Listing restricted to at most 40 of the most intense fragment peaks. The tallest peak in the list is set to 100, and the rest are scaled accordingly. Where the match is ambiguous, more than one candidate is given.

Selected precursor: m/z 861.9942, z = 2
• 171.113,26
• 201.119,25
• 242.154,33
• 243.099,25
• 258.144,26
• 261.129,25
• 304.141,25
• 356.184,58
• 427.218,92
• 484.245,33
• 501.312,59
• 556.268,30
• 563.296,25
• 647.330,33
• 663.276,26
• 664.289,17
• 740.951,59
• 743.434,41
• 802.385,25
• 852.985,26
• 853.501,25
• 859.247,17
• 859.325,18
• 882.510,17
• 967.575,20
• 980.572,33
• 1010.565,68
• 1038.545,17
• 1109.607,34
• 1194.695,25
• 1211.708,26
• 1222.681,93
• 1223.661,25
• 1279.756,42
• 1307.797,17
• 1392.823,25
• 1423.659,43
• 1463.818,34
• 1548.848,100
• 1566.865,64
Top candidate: (ac)-AELAGLVQRLEVAVGR
Reliability: 90%
Also possible: n/a
Elemental formula: C75H131N23O23
Precursor mass error: -2.9 ppm
Matched intensity: 51%
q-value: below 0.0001
Observed mass: 1721.974 Da
Assigned peaks: 171.11: int(GL); 243.10: b2+; 356.18: b3+; 427.22: b4+; 484.25: b5+; 501.31: y5+; 740.95: y14++; 743.43: y7+; 852.99: p-H2O++; 882.51: y8-NH3+; 1010.57: y9-NH3+; 1222.68: b11+; 1279.76: y12-NH3+; 1548.85: b15+

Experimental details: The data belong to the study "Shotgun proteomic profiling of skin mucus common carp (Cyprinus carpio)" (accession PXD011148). The sample is from Cyprinus carpio. The sample: material: skin mucus; treatment: Ichthyophthirius multifiliis exposure by cohabitation; time: 1 day post-exposure; group: exposed 1 day. Digest: trypsin. The mass spectrometer used for acquisition was TripleTOF 5600.